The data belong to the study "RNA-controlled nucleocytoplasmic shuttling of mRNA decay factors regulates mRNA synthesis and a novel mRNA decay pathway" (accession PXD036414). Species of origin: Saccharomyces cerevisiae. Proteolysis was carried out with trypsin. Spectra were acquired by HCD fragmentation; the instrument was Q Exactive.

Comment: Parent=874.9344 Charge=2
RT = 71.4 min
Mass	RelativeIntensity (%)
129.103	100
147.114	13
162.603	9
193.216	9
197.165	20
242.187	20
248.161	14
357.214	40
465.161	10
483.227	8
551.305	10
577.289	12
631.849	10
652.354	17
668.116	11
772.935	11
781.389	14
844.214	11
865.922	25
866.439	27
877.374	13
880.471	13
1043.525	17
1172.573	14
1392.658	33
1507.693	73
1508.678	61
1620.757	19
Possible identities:
1) KIN[Deamidated]GYEYVETTTTTK (prob. 99%)
Mods: deamidation on N3; Elemental formula: C77H121N17O29; Precursor mass error: +1.5 ppm; Share of listed intensity explained: 68%; Bond coverage: 11 of 14; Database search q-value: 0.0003; From protein: Meiotic sister-chromatid recombination protein 3 (MSC3, Q05812); Organism: Saccharomyces cerevisiae; Precursor neutral mass: 1747.854 Da; Order taken from the database: G4-Y5
Labelled peaks: 147.114 y1, 248.161 y2, 551.305 y5, 652.354 y6, 781.389 y7, 880.471 y8, 1043.525 y9, 1172.573 y10, 1392.658 y12, 1507.693 y13, 1620.757 y14, 242.187 b2, 357.214 b3, 129.103 y1-H2O, 865.922 prec-H2O 2+, 465.161 internal N[Deamidated]GYE